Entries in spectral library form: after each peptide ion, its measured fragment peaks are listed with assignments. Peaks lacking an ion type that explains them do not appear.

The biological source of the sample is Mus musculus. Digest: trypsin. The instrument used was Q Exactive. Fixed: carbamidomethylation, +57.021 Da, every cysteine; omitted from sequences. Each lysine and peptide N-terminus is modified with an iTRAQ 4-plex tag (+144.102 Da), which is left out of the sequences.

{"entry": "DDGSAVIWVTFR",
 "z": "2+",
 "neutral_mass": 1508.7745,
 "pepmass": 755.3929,
 "mz": [120.0810, 145.1080, 158.0920, 159.0920, 175.1190, 260.1360, 375.1630, 519.2160, 572.2430, 590.2540, 689.3230, 708.3890, 802.4050, 821.4680, 920.5360, 1135.6250, 1250.6530],
 "intensity": [28, 85, 22, 63, 100, 20, 24, 19, 18, 34, 39, 16, 22, 24, 17, 31, 16],
 "ann": ["immonium F", "cleaved tag", "y1-NH3", "immonium W", "y1", "b1", "b2", "b4", "b5-H2O", "b5", "b6", "y5", "b7", "y6", "y7", "y10", "y11"]}
Estimated probability: 99%

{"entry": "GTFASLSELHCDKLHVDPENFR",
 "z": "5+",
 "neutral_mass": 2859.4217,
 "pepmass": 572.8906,
 "mz": [110.0710, 120.0810, 145.1090, 175.1190, 202.1310, 217.0820, 303.1780, 331.6660, 422.2520, 436.2300, 450.2460, 521.2840, 565.2720, 590.3060, 604.2970, 608.3160, 645.2990, 662.3260, 699.8830, 777.3520, 837.4140, 876.4210, 1013.4860],
 "intensity": [26, 15, 9, 13, 6, 9, 17, 7, 18, 11, 38, 30, 6, 26, 8, 17, 6, 100, 8, 10, 9, 8, 8],
 "ann": ["immonium H", "immonium F", "cleaved tag", "y1", "b1", "internal SE", "b2", "y5(2+)", "a3", "y3", "b3", "b4", "y4", "b5-H2O", "y13(3+)", "b5", "y5-NH3", "y5", "y10(2+)", "y6", "y12(2+)", "y7", "y8"]}
Estimated probability: 99%

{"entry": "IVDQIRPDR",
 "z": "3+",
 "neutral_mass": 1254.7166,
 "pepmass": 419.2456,
 "mz": [112.0870, 145.1080, 158.0920, 175.1190, 230.1970, 244.0920, 258.1930, 370.1710, 383.7190, 384.2110, 387.1980, 392.7240, 472.2890, 499.7720, 526.2730, 600.3520, 639.3580, 882.4420],
 "intensity": [13, 34, 13, 100, 9, 12, 18, 16, 9, 8, 57, 36, 39, 18, 12, 21, 9, 16],
 "ann": ["immonium R-NH3", "cleaved tag", "y1-NH3", "y1", "a1", "internal DQ", "b1", "y3-NH3", "y6-H2O(2+)", "y6-NH3(2+)", "y3", "y6(2+)", "b3", "y8(2+)", "y4-NH3", "b4", "y5-NH3", "y7-NH3"]}
Estimated probability: 99%

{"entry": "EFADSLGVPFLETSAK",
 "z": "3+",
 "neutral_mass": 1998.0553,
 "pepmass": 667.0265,
 "mz": [120.0810, 145.1090, 217.1340, 245.1280, 274.1520, 291.2150, 358.2130, 362.2520, 421.2200, 449.2840, 492.2580, 550.3320, 607.2850, 661.3640, 676.3060, 679.3750, 694.3170, 779.4060, 789.3910, 792.4590, 807.4010, 846.4100, 864.4230, 939.5280, 963.4890, 1036.5800],
 "intensity": [19, 12, 61, 54, 12, 52, 15, 37, 13, 37, 21, 52, 60, 18, 24, 45, 58, 9, 22, 39, 14, 9, 100, 19, 19, 32],
 "ann": ["immonium F", "cleaved tag", "internal PF-CO", "internal PF", "b1", "y1", "internal PFL", "y2", "b2", "y3", "b3", "y4", "b4", "y5-H2O", "b5-H2O", "y5", "b5", "a6", "b6-H2O", "y6", "b6", "b7-H2O", "b7", "y7", "b8", "y8"]}
Estimated probability: 99%

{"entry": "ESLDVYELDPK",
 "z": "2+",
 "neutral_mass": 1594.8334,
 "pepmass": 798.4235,
 "mz": [136.0760, 145.1080, 246.1570, 274.1520, 291.2140, 343.1710, 361.1840, 370.2570, 388.2670, 446.2730, 474.2680, 571.2820, 589.2950, 660.3700, 688.3630, 851.4300, 980.4740],
 "intensity": [7, 19, 6, 10, 31, 3, 8, 4, 100, 7, 7, 3, 57, 3, 15, 5, 4],
 "ann": ["immonium Y", "cleaved tag", "a1", "b1", "y1", "b2-H2O", "b2", "y2-H2O", "y2", "a3", "b3", "b4-H2O", "b4", "a5", "b5", "b6", "b7"]}
Estimated probability: 99%